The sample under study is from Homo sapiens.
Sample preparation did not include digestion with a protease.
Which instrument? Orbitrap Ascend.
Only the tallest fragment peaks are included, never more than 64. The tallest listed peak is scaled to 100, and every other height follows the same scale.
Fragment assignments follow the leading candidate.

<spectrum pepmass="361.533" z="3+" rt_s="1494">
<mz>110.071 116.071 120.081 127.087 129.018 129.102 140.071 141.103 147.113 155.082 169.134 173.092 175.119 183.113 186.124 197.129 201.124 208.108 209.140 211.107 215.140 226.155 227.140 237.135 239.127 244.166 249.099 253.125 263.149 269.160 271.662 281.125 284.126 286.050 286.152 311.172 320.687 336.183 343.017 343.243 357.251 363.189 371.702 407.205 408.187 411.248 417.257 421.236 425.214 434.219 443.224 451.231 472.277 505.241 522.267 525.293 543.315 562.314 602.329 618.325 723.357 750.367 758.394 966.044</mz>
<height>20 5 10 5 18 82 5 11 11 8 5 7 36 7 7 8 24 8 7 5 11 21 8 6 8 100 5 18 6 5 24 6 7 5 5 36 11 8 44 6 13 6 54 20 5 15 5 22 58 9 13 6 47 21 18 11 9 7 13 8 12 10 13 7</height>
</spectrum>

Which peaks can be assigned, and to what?
147.113 -> y1, 244.166 -> y2, 357.251 -> y3, 472.277 -> y4, 543.315 -> y5, 320.687 -> y6++, 443.224 -> b4, 129.102 -> y1-H2O, 226.155 -> y2-H2O, 227.140 -> y2-NH3, 311.172 -> b3-H2O, 425.214 -> b4-H2O, 522.267 -> b5-H2O, 173.092 -> a2, 284.126 -> int(PAD)

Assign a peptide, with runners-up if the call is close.
1. EAKNPADLPK | near certain, 99%

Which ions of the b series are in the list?
b4.

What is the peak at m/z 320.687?
m/z 320.687 = y6++; the last 6 residues (PADLPK), charge 2+.

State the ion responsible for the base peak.
That's y2 at m/z 244.166, in other words the last 2 residues (PK), charge 1+.

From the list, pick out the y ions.
y1, y2, y3, y4, y5 and y6.